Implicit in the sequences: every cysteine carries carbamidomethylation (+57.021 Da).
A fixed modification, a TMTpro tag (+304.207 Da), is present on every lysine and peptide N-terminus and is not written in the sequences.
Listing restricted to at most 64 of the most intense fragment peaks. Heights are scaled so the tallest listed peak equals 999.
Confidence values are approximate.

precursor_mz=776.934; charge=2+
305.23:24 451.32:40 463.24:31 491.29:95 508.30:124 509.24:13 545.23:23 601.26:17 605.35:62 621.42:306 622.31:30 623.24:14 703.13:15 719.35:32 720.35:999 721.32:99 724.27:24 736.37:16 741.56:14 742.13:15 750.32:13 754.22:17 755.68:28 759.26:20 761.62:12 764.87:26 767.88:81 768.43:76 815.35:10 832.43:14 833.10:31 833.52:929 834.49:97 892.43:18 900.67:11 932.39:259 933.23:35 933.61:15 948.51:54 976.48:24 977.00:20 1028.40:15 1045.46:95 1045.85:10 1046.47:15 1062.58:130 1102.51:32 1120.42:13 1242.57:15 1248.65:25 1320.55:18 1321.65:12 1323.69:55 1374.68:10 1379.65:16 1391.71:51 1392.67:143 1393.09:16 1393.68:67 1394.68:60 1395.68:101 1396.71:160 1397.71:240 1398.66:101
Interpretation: WNDPDIGK
Estimated confidence: 99%
Elemental formula: C58[13C]14H111N13[15N]4O20
Calculated monoisotopic mass: 1551.8542 Da
Explained intensity: 68%
From protein: Cytochrome (KY5_7053c, A0A291QK38)
Residues: 300-307
Stretches of unproven order: P4-D5
Peaks accounted for: y_1+ (451.32), a_1+ (463.24), b_1+ (491.29), y_2+ (508.30), y_2+ 13C (509.24), b_2+ (605.35), y_3+ (621.42), y_3+ 13C (622.31), y_4-NH3+ (719.35), b_3+ (720.35), b_3+ 13C (721.32), p-H2O++ (767.88), y_5+ (833.52), y_5+ 13C (834.49), b_5+ (932.39), b_5+ 13C (933.23), y_6+ (948.51), b_6+ (1045.46), y_7+ (1062.58), b_7+ (1102.51)

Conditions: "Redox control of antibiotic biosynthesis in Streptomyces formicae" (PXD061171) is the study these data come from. Species sampled: Streptomyces formicae. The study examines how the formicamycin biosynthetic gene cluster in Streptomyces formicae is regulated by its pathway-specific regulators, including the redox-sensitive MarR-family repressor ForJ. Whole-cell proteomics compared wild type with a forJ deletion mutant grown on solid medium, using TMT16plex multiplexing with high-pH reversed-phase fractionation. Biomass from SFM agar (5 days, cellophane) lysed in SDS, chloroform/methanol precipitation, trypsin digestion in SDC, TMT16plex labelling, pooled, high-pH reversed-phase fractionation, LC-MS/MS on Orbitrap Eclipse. Sample conditions: material: whole-cell biomass; medium: SFM agar; time: 5 days growth. Proteins were digested with trypsin. MS/MS on Orbitrap Eclipse, fragmentation by CID. Fragment masses are of low resolution, good to about 0.5 m/z.